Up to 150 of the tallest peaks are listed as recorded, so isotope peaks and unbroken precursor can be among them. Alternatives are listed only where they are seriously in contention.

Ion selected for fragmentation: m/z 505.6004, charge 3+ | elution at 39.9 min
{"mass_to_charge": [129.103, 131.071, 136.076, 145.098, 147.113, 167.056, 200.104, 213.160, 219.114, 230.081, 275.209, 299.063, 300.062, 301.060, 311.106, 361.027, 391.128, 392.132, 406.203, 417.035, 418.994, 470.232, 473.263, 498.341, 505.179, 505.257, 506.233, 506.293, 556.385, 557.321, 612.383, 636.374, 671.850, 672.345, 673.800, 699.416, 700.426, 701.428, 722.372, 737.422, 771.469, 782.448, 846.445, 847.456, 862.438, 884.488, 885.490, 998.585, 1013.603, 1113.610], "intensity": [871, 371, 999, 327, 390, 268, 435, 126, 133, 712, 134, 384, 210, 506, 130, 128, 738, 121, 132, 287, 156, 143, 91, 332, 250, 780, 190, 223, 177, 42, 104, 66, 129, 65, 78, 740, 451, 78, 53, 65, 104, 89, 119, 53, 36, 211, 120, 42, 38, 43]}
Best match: ATNDTKFTNLYVK (99%)
Modifications: none
Formula: C68H107N17O22
Mass error: +1.1 ppm
Explained intensity: 27%
Cleavages seen: 7 of 12
From protein: Polyadenylate-binding protein (PF3D7_1224300, Q8I5H4)
Neutral mass: 1513.779 Da
Order taken from the database: N3-D4, T5-K6, N9-V12
Peak identities:
147.11: y1
636.37: y5
737.42: y6
884.49: y7
1113.61: y9
557.32: y9^2+
671.85: y11^2+
722.37: y12^2+
129.10: y1-H2O
145.10: a2
136.08: Y immonium
885.49: y7 isotope

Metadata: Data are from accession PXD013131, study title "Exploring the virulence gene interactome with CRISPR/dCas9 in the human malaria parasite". Sample species: Plasmodium falciparum 3D7. Cleavage enzyme: trypsin. Instrument used: Q Exactive HF-X. Fragmentation used: HCD.